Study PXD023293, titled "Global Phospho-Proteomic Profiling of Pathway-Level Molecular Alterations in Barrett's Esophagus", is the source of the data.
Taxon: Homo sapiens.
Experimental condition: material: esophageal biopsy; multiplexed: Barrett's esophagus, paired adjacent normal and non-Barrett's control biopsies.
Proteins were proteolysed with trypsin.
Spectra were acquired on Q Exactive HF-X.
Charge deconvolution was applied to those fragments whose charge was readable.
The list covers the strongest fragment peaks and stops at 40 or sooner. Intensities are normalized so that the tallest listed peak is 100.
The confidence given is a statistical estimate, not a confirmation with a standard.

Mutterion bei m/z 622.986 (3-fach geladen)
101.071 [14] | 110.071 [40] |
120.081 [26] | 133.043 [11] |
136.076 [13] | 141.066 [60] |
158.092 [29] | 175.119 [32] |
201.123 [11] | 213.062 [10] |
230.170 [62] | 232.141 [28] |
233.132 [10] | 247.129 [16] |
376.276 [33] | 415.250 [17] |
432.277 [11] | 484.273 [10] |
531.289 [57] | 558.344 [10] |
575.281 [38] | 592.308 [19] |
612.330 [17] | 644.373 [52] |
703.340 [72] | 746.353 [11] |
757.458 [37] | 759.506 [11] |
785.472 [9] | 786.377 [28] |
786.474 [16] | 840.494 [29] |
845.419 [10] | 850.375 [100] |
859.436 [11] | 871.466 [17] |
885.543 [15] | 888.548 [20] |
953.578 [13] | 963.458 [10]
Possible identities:
1) [+229.1629]-NAC[+57.0215]QM[+15.9949]LM[+15.9949]ILGLEGR - 99%
Calculated mass: 1865.9365 Da
Intensity explained: 61%
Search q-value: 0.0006
Assigned peaks: immonium Q at 101.07 | immonium C(cam) at 133.04 | y1-NH3 at 158.09 | y1 at 175.12 | whole tag at 230.17 | y2 at 232.14 | b2 at 415.25 | y5 at 531.29 | b3 at 575.28 | y6 at 644.37 | b4 at 703.34 | y7 at 757.46 | b5-CH4SO at 786.38 | y8-CH4SO at 840.49 | b5 at 850.38 | y9-CH4SO at 953.58 | b6 at 963.46